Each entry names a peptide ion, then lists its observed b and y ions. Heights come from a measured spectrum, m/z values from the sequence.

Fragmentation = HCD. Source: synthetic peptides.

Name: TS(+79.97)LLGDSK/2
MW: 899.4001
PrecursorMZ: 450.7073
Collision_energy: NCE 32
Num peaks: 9
147.113 15 y1
234.145 100 y2
269.053 6 b2
349.172 7 y3
382.137 1 b3
406.193 61 y4
519.277 83 y5
632.361 12 y6
799.360 1 y7

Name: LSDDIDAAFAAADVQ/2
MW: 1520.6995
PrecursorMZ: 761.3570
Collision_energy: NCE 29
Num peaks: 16
147.076 100 y1
201.123 4 b2
246.145 25 y2
431.177 13 b4
432.209 8 y4
503.246 8 y5
544.261 7 b5
574.283 10 y6
659.288 4 b6
721.352 7 y7
730.325 6 b7
801.362 16 b8
948.431 13 b9
1019.468 10 b10
1090.505 6 b11
1276.569 7 b13

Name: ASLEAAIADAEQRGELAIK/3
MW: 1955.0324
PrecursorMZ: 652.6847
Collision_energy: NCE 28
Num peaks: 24
147.113 4 y1
159.076 4 b2
260.197 2 y2
272.160 3 b3
331.234 2 y3
401.203 7 b4
444.318 2 y4
457.775 1 y8++
472.240 5 b5
543.277 4 b6
557.814 8 y10++
615.328 10 y11++
650.846 40 y12++
656.361 1 b7
707.388 47 y13++
742.907 64 y14++
778.426 100 y15++
842.947 74 y16++
899.489 21 y17++
914.542 1 y8
943.005 5 y18++
1114.621 1 y10
1229.648 1 y11
1300.686 2 y12

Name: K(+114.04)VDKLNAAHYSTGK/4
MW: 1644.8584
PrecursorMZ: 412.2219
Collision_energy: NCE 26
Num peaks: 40
147.113 19 y1
204.134 23 y2
278.142 34 y5++
305.182 31 y3
342.214 11 b2
346.672 45 y6++
349.713 2 b5++
354.517 9 y10+++
364.537 13 b9+++
382.190 20 y7++
392.214 94 y4
397.216 32 y11+++
406.735 4 b6++
417.709 43 y8++
418.891 3 b10+++
435.558 100 y12+++
447.902 5 b11+++
457.241 17 b3
468.581 65 y13+++
474.730 88 y9++
477.772 6 b8++
481.584 11 b12+++
500.592 5 b13+++
531.272 74 y10++
546.301 22 b9++
555.277 96 y5
585.336 12 b4
595.320 22 y11++
627.833 3 b10++
652.833 59 y12++
671.349 3 b11++
692.336 43 y6
702.367 39 y13++
721.873 6 b12++
750.384 6 b13++
763.373 16 y7
834.410 8 y8
948.453 7 y9
954.537 7 b8
1061.537 2 y10

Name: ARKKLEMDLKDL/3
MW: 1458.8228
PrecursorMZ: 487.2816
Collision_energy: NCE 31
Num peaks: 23
132.102 36 y1
242.671 16 b4++
247.129 62 y2
299.213 31 b5++
356.240 8 b3
363.735 34 b6++
367.691 3 y6++
375.224 23 y3
429.255 31 b7++
484.335 19 b4
486.768 95 b8++
488.308 20 y4
543.310 100 b9++
597.419 8 b5
607.358 67 b10++
616.850 9 y10++
664.871 42 b11++
726.462 6 b6
734.375 14 y6
857.503 5 b7
863.418 11 y7
972.530 23 b8
1085.614 12 b9

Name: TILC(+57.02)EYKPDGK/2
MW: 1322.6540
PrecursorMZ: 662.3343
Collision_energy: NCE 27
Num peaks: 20
147.113 3 y1
204.134 31 y2
215.139 63 b2
319.161 3 y3
328.223 14 b3
416.214 37 y4
488.254 4 b4
498.726 20 y8++
544.309 13 y5
555.268 100 y9++
560.771 1 b9++
611.810 8 y10++
617.296 5 b5
707.372 18 y6
780.360 4 b6
836.415 22 y7
908.455 2 b7
996.445 52 y8
1109.530 63 y9
1120.534 18 b9

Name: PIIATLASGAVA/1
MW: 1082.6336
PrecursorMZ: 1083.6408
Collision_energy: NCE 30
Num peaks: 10
211.144 87 b2
324.228 100 b3
395.265 45 b4
496.313 65 b5
609.397 56 b6
680.434 25 b7
767.466 8 b8
824.488 43 b9
895.525 21 b10
994.593 7 b11

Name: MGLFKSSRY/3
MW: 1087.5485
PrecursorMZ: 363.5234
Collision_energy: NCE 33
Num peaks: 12
182.081 6 y1
189.069 4 b2
302.153 2 b3
320.674 7 y5++
338.182 3 y2
394.208 10 y6++
425.214 16 y3
450.751 2 y7++
479.261 4 y8++
512.246 100 y4
640.341 52 y5
787.410 34 y6

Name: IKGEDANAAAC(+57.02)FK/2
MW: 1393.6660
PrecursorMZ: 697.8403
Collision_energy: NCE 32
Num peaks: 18
147.113 8 y1
242.186 18 b2
294.181 10 y2
428.250 2 b4
454.212 20 y3
525.249 18 y4
543.277 7 b5
596.286 16 y5
614.314 2 b6
641.298 86 y12++
667.323 13 y6
728.357 2 b7
781.366 11 y7
852.403 18 y8
941.469 2 b10
967.430 20 y9
1096.473 9 y10
1153.494 100 y11

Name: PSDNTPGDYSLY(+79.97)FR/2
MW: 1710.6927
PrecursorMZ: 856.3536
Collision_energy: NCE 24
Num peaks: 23
175.119 3 y1
185.092 3 b2
300.119 6 b3
322.187 4 y2
414.162 10 b4
515.210 34 b5
565.217 6 y3
599.252 7 y9++
612.262 1 b6
649.776 2 y10++
678.301 3 y4
765.333 11 y5
784.311 8 b8
928.396 17 y6
947.374 4 b9
1043.423 3 y7
1100.445 6 y8
1147.490 2 b11
1197.498 100 y9
1298.545 6 y10
1390.520 1 b12
1412.588 4 y11
1527.615 2 y12

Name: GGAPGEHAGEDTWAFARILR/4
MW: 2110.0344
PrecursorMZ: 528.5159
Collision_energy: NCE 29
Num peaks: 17
115.050 3 b2
175.119 1 y1
186.087 5 b3
423.769 3 y7++
516.809 4 y8++
548.286 6 y14+++
567.333 7 y9++
591.301 1 y15+++
610.308 16 y16+++
624.846 5 y10++
642.659 100 y17+++
666.338 6 y18+++
689.367 2 y11++
717.878 11 y12++
753.397 9 y13++
821.926 3 y14++
914.958 1 y16++

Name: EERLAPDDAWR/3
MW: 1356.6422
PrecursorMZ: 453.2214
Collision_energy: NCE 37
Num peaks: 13
175.119 82 y1
348.687 16 b6++
361.198 44 y2
380.175 21 y6++
415.194 57 b3
432.235 98 y3
528.278 28 b4
547.262 80 y4
599.315 54 b5
662.289 100 y5
696.367 7 b6
759.342 47 y6
926.421 5 b8

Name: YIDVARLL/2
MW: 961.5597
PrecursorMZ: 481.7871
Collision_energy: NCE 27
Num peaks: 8
277.155 20 b2
392.182 10 b3
400.255 1 y7++
401.287 2 y3
472.324 14 y4
571.393 13 y5
686.420 100 y6
799.504 8 y7